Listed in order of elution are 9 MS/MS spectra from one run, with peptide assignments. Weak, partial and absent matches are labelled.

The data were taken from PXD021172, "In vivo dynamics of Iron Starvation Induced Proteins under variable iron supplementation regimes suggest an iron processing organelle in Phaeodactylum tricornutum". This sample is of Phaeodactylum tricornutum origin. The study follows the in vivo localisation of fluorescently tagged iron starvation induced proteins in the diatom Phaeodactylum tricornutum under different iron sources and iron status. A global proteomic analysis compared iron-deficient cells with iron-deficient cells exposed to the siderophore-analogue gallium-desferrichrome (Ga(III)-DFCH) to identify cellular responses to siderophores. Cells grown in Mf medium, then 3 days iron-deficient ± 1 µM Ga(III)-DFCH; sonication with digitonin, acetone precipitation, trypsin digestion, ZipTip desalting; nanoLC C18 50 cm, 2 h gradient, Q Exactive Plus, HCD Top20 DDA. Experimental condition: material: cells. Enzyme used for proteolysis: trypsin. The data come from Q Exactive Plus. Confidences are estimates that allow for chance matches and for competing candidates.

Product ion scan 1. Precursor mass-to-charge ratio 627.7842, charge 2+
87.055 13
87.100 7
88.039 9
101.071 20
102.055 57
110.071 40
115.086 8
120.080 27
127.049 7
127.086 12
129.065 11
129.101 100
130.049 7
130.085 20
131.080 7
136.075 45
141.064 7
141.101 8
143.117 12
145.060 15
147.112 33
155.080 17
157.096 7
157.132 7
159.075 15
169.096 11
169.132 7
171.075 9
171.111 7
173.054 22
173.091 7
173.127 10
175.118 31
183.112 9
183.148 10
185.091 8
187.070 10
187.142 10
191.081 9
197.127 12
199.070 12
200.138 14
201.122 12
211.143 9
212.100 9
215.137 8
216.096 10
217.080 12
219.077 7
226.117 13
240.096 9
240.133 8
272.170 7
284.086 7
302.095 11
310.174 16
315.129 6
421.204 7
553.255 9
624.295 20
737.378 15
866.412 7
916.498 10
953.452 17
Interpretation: DGESELANEYK - 0.90
Chemical formula: C52H79N13O23 | Matched intensity: 46% | Measured neutral mass: 1253.554 Da
Peak labels: 87.055 = imm(N); 88.039 = a1; 102.055 = imm(E); 129.101 = y1-H2O; 130.085 = y1-NH3; 136.075 = imm(Y); 145.060 = a2; 147.112 = y1; 173.054 = b2; 284.086 = b3-H2O; 302.095 = b3; 310.174 = y2; 315.129 = internal ANE; 421.204 = y3-H2O; 553.255 = y4; 624.295 = y5; 737.378 = y6; 866.412 = y7; 953.452 = y8

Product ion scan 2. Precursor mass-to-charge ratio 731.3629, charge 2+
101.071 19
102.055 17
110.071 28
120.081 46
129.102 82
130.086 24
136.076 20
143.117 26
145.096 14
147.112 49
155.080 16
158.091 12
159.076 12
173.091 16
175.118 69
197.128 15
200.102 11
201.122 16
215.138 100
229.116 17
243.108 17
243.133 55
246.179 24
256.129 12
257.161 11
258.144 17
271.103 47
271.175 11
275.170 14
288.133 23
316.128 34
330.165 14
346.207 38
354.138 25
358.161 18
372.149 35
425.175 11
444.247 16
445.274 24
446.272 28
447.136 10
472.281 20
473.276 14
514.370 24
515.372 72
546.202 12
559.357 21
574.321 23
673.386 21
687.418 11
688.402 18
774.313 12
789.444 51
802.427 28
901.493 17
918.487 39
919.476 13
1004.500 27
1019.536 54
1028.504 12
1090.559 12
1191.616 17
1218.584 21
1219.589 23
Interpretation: IEDSDVEVEVAQK picked at isotope +1 - 0.99
Chemical formula: C61H101N15O26 | Matched intensity: 38% | Measured neutral mass: 1460.711 Da (M+1 peak)
Peak labels: 101.071 = imm(Q); 102.055 = imm(E); 129.102 = y1-H2O; 130.086 = y1-NH3; 147.112 = y1; 215.138 = a2; 243.133 = b2; 257.161 = y2-H2O; 258.144 = y2-NH3; 275.170 = y2; 330.165 = a3; 346.207 = y3; 358.161 = b3; 445.274 = y4; 447.136 = internal EDSD; 574.321 = y5; 673.386 = y6; 802.427 = y7; 901.493 = y8; 1218.584 = y11; 1219.589 = y11 isotope

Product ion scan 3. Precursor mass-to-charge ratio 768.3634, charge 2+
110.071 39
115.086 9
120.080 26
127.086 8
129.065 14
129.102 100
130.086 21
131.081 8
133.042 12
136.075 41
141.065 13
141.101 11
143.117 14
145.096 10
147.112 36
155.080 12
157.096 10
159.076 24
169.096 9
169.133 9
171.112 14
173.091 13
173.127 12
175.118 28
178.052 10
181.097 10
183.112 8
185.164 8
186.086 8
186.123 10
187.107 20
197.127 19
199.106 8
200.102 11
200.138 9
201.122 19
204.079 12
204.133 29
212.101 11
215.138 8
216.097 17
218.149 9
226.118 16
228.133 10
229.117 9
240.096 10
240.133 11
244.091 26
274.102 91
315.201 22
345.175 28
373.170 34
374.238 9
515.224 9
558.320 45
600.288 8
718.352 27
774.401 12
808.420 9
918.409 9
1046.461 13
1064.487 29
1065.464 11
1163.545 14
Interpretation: TGDVVGAW[Dioxidation]C[Carbamidomethyl]PSGIGK - 0.90
Chemical formula: C65H102N18O23S | Matched intensity: 50% | Measured neutral mass: 1534.712 Da
Peak labels: 129.102 = y1-H2O; 130.086 = y1-NH3; 131.081 = a2; 133.042 = imm(C(cam)); 141.065 = b2-H2O; 147.112 = y1; 159.076 = b2; 186.123 = y2-H2O; 187.107 = y2-NH3; 204.133 = y2; 228.133 = internal VGA; 274.102 = b3; 345.175 = a4; 373.170 = b4; 374.238 = y4; 558.320 = y6; 718.352 = y7; 918.409 = y8-H2O; 1046.461 = y10-H2O; 1064.487 = y10; 1163.545 = y11

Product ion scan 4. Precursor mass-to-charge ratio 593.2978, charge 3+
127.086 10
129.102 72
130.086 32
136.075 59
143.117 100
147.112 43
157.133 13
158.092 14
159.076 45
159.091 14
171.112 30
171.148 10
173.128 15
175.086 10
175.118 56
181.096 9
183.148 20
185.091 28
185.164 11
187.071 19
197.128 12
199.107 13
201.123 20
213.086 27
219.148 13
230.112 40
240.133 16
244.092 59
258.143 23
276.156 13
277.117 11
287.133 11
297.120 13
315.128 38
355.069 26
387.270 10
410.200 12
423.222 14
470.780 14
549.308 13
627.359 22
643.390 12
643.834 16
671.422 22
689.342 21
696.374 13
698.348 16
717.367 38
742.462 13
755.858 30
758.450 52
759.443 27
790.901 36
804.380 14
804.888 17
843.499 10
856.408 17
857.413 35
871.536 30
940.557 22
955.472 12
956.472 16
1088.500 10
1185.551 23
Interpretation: not identified
Measured neutral mass: 1776.872 Da

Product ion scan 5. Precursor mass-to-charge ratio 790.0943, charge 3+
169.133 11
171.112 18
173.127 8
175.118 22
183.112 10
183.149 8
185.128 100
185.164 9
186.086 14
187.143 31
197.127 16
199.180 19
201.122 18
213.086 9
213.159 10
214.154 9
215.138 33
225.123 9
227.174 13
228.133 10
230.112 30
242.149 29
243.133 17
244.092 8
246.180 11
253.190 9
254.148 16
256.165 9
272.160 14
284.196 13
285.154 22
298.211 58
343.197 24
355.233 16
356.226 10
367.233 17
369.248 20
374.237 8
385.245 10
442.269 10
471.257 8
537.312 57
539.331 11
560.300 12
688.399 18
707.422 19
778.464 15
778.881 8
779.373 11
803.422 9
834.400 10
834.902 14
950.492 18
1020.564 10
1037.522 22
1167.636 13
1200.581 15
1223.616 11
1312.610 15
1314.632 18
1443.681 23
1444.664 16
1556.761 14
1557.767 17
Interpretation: AILAVTIQLENYSFDKADQVK picked at isotope +2 - 0.99
Chemical formula: C107H172N26O34 | Matched intensity: 46% | Measured neutral mass: 2367.261 Da (M+2 peak)
Peak labels: 185.128 = b2; 246.180 = y2; 254.148 = internal AVT-H2O; 272.160 = internal AVT; 284.196 = internal LAV; 298.211 = b3; 343.197 = internal TIQ; 355.233 = internal IQL; 356.226 = y3-H2O; 369.248 = b4; 374.237 = y3; 385.245 = internal LAVT; 471.257 = y4-H2O; 560.300 = y5; 688.399 = y6; 778.881 = y13²⁺; 803.422 = y7; 834.400 = y14-NH3²⁺; 834.902 = y14-NH3²⁺ isotope; 950.492 = y8; 1037.522 = y9; 1200.581 = y10; 1314.632 = y11; 1443.681 = y12; 1556.761 = y13; 1557.767 = y13 isotope

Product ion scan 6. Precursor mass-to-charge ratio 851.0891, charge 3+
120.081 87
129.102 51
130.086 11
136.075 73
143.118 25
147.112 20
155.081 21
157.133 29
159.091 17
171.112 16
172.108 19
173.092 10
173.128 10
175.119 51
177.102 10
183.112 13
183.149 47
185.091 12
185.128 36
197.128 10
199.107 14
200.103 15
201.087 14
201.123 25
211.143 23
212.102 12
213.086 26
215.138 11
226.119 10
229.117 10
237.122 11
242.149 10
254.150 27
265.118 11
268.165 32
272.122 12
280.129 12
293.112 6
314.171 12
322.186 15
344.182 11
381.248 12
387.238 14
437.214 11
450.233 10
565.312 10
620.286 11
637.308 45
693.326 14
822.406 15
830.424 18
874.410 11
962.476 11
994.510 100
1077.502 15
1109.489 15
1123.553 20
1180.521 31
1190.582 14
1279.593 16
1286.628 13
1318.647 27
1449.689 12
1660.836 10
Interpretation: QAPLGFYDPLGLVADGDQEKFDR - 0.90
Chemical formula: C115H171N29O37 | Matched intensity: 35% | Measured neutral mass: 2550.245 Da | Specificity: one end was not made by the enzyme
Peak labels: 120.081 = imm(F); 136.075 = imm(Y); 172.108 = a2; 175.119 = y1; 200.103 = b2; 268.165 = internal PLG; 280.129 = b3-NH3; 381.248 = internal PLGL; 437.214 = y3; 450.233 = b5-NH3; 565.312 = y4; 693.326 = internal PLGFYD; 822.406 = y6; 830.424 = y15²⁺; 874.410 = b8-H2O; 1109.489 = y9; 1180.521 = y10; 1279.593 = y11; 1449.689 = y13

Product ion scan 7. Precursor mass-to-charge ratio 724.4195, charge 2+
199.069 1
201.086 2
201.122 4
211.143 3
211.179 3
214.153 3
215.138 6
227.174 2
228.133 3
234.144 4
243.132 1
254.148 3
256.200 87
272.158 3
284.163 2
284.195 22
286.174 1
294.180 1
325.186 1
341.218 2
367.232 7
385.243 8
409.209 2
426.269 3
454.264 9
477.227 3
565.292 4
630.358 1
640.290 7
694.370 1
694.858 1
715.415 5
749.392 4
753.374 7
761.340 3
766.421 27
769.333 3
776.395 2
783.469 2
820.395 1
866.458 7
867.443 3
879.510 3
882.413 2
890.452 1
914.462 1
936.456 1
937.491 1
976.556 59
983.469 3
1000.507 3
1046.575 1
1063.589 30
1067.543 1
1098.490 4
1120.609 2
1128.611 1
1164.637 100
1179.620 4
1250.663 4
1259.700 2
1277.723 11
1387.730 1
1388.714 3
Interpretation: [Carbamidomethyl]-LLTSPIPLFYAR - 0.80
Measured neutral mass: 1446.824 Da
Peak labels: 211.143 = internal PI; 215.138 = internal LT; 256.200 = a2; 284.195 = b2; 367.232 = b3-H2O; 385.243 = b3; 454.264 = b4-H2O; 630.358 = y11-H2O²⁺; 715.415 = prec-H2O²⁺; 749.392 = y6-NH3; 766.421 = y6; 879.510 = y7; 976.556 = y8; 1063.589 = y9; 1164.637 = y10; 1259.700 = y11-H2O; 1277.723 = y11

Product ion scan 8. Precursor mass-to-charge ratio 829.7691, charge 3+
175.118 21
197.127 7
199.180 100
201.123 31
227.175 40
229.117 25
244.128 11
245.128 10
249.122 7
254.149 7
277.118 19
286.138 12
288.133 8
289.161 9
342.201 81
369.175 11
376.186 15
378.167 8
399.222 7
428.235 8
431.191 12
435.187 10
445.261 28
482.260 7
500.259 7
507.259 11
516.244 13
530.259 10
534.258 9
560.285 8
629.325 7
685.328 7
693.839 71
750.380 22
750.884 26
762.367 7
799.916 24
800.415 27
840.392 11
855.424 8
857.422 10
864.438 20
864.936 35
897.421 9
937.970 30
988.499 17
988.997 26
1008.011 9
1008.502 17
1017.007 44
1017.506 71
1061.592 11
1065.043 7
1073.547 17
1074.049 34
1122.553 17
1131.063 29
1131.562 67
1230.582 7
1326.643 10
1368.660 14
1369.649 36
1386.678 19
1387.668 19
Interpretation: LIDLGTFEVIPFE[Carbamidomethyl]VPAEDRNR - 0.45 / LIDLGTFEVIPFEVPAE[Carbamidomethyl]DRNR - 0.15
The fragments leave the site open.
Measured neutral mass: 2486.285 Da
Peak labels, assuming the first: 175.118 = y1; 197.127 = internal VP; 199.180 = a2; 201.123 = internal ID-CO; 227.175 = b2; 229.117 = internal ID; 245.128 = internal PF; 249.122 = internal TF; 277.118 = internal FE; 286.138 = internal E[Carbamidomethyl]V; 289.161 = y2; 342.201 = b3; 376.186 = internal FEV; 378.167 = internal TFE; 399.222 = internal IDLG; 428.235 = y3-NH3; 431.191 = internal PFE[Carbamidomethyl]; 435.187 = internal GTFE; 445.261 = y3; 530.259 = internal PFE[Carbamidomethyl]V; 560.285 = y4; 685.328 = y11-NH3²⁺; 693.839 = y11²⁺; 750.380 = y12²⁺; 750.884 = y12²⁺ isotope; 799.916 = y13²⁺; 800.415 = y13²⁺ isotope; 840.392 = y7-NH3; 855.424 = y14-H2O²⁺; 857.422 = y7; 864.438 = y14²⁺; 864.936 = y14²⁺ isotope; 937.970 = y15²⁺; 988.499 = y16²⁺; 988.997 = y16²⁺ isotope; 1017.007 = y17²⁺; 1017.506 = y17²⁺ isotope; 1065.043 = y18-NH3²⁺; 1073.547 = y18²⁺; 1074.049 = y18²⁺ isotope; 1122.553 = y19-NH3²⁺; 1131.063 = y19²⁺; 1131.562 = y19²⁺ isotope; 1368.660 = y11-H2O; 1369.649 = y11-NH3; 1386.678 = y11

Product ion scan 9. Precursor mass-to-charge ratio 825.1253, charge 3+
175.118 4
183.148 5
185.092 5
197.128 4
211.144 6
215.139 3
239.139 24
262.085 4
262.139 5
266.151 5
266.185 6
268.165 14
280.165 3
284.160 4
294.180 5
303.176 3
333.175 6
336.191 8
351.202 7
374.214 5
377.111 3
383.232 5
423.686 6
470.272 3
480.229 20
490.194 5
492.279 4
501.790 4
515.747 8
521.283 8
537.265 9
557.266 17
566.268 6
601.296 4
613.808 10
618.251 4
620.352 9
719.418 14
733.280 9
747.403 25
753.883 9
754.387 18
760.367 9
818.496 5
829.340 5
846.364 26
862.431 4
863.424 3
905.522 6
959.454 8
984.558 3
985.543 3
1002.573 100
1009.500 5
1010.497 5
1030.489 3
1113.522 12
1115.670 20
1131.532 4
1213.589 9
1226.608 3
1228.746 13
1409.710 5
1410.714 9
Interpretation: NM[Oxidation]DLQDIIATLILPSVVVFAAGR picked at isotope +1 - 0.99
Chemical formula: C111H186N28O33S | Matched intensity: 54% | Measured neutral mass: 2472.354 Da (M+1 peak)
Peak labels: 175.118 = y1; 183.148 = internal LP-CO; 185.092 = internal PS; 197.128 = internal TL-H2O; 211.144 = internal LP; 215.139 = internal TL; 262.085 = b2; 266.151 = internal PSV-H2O; 284.160 = internal PSV; 303.176 = y3; 374.214 = y4; 377.111 = b3; 490.194 = b4; 501.790 = y10²⁺; 521.283 = y5; 618.251 = b5; 620.352 = y6; 719.418 = y7; 733.280 = b6; 818.496 = y8; 829.340 = b7-NH3; 846.364 = b7; 905.522 = y9; 959.454 = b8; 984.558 = y10-H2O; 985.543 = y10-NH3; 1002.573 = y10; 1030.489 = b9; 1113.522 = b10-H2O; 1115.670 = y11; 1131.532 = b10; 1226.608 = b11-H2O; 1228.746 = y12